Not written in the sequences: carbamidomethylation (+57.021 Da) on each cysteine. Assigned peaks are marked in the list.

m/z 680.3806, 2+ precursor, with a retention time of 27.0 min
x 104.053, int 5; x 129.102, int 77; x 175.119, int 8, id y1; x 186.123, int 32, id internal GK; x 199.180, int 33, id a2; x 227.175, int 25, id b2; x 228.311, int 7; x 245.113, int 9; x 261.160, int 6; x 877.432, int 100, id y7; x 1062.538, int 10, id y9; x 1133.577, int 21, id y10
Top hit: LIAGKPYWAANR
Probability correct: 0.90
Formula: C64H98N18O15
Monoisotopic mass: 1358.7459 Da
Precursor mass error: +0.5 ppm
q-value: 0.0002
Protein match: Pyocin large subunit family protein (CCNA_03826, A0A0H3CE66)
Organism: Caulobacter vibrioides
Residues whose order the peaks leave open: G4-K5, P6-N11

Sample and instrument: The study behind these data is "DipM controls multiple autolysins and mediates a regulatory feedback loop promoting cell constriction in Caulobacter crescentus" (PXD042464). Species sampled: Caulobacter vibrioides. The study maps protein interaction partners of the cell-division regulator DipM and its autolysin targets in Caulobacter crescentus by crosslinking co-immunoprecipitation and mass spectrometry. These runs belong to the SdpA-FLAG bait experiment, in which the FLAG-tagged lytic transglycosylase SdpA is compared with an untagged SdpA control strain. Conditions of this sample: strain: NA1000 derivative; material: cells; extract: anti-FLAG co-immunoprecipitation after formaldehyde crosslinking. Proteolysis: trypsin. Precursors were fragmented using HCD; instrument: Q Exactive Plus.